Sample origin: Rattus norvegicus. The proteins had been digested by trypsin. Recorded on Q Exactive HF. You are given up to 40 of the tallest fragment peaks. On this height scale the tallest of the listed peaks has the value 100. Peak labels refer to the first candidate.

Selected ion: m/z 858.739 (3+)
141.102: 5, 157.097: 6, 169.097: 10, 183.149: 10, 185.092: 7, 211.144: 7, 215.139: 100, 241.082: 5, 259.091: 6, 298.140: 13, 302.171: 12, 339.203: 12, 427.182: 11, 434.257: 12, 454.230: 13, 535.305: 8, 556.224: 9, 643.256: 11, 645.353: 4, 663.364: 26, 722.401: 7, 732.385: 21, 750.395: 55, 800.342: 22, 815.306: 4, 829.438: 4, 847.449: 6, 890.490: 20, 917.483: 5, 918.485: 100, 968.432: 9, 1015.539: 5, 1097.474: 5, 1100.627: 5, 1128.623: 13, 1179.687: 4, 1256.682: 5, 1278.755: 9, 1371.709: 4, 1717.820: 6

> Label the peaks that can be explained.
215.139: y2+
302.171: y3+
434.257: b1+
535.305: b2+
663.364: b3+
750.395: b4+
847.449: b5+
918.485: b6+
1015.539: b7+
1128.623: b8+
1256.682: b9+
1371.709: b10+
1717.820: b14+
645.353: b3-H2O+
732.385: b4-H2O+
829.438: b5-H2O+
722.401: a4+
890.490: a6+
1100.627: a8+
141.102: internal-PA-CO
157.097: internal-SP-CO
169.097: internal-PA
183.149: internal-PL-CO
185.092: internal-SP
211.144: internal-PL
241.082: internal-EE-H2O
259.091: internal-EE
298.140: internal-PAE
339.203: internal-PLQ
427.182: internal-PAEE
454.230: internal-PLQN[Deamidated]
556.224: internal-PAEEE
643.256: internal-PAEEES

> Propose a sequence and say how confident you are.
1. [TMTpro]-ETQSPAPLQN[Deamidated]SSGDPAEEESPV - confident, 98%